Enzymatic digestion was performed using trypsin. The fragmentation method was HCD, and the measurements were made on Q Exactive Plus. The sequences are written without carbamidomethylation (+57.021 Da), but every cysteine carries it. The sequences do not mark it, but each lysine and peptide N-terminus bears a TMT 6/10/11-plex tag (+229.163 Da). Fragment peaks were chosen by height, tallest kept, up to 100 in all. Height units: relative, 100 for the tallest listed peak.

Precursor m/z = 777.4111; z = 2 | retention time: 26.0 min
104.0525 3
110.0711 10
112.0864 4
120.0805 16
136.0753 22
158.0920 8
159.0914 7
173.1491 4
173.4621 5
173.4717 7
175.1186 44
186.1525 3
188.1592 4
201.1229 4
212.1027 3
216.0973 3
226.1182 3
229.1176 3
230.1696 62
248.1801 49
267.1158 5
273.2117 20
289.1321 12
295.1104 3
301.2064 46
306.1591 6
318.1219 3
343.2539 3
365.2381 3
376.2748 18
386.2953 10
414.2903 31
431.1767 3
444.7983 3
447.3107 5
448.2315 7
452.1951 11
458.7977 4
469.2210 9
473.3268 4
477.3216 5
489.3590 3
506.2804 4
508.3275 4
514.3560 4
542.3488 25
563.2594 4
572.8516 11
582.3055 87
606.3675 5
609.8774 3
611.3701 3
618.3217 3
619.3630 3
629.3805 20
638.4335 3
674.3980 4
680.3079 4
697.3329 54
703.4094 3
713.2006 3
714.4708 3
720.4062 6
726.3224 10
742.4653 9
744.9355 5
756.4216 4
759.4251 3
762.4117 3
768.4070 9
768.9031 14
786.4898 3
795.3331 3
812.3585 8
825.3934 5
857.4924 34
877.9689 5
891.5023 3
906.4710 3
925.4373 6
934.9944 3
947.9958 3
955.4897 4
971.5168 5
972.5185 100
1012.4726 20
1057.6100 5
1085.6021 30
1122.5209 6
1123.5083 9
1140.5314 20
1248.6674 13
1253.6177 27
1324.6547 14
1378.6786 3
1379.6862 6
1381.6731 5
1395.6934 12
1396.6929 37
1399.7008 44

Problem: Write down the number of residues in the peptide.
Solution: It contains 11 residues.

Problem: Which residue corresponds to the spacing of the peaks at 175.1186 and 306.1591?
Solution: The gap comes to 131.0405. The residue that fits is methionine (M), residue mass 131.0405.

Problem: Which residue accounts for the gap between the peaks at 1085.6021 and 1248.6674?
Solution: Gap: 163.0653 | Match: tyrosine (Y) | Residue mass: 163.0633

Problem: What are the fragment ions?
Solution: 175.12 = y1 +R | 306.16 = y2 +M | 469.22 = y3 +Y | 582.31 = y4 +I | 697.33 = y5 +D | 812.36 = y6 +D | 925.44 = y7 +I | 1012.47 = y8 +S | 1140.53 = y9 +Q | 1253.62 = y10 +I | 301.21 = b1 +A | 414.29 = b2 +I | 542.35 = b3 +Q | 629.38 = b4 +S | 742.47 = b5 +I | 857.49 = b6 +D | 972.52 = b7 +D | 1085.60 = b8 +I | 1248.67 = b9 +Y | 158.09 = y1-NH3 | 289.13 = y2-NH3 | 452.20 = y3-NH3 | 680.31 = y5-NH3 | 795.33 = y6-NH3 | 1122.52 = y9-H2O | 1123.51 = y9-NH3 | 611.37 = b4-H2O | 955.49 = b7-NH3 | 273.21 = a1 | 386.30 = a2 | 514.36 = a3 | 714.47 = a5 | 1057.61 = a8 | 768.41 = p-H2O^2 | 768.90 = p-NH3^2 | 201.12 = int SI | 216.10 = int QS | 229.12 = int ID | 267.12 = int YM-CO | 295.11 = int YM | 431.18 = int SIDD | 104.05 = M immonium | 112.09 = R-NH3 immonium | 136.08 = Y immonium | 230.17 = intact tag

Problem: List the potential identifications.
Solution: AIQSIDDIYMR 0.99

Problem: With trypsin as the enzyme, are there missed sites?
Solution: None were missed.

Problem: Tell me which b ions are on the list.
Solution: b1, b2, b3, b4, b5, b6, b7, b8 and b9.

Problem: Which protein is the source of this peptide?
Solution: Putative chromatin structure remodeling complex protein (CTHT_0037900, G0S882, Chaetomium thermophilum), residues 515 to 525.

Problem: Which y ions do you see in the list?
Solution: y1, y2, y3, y4, y5, y6, y7, y8, y9 and y10.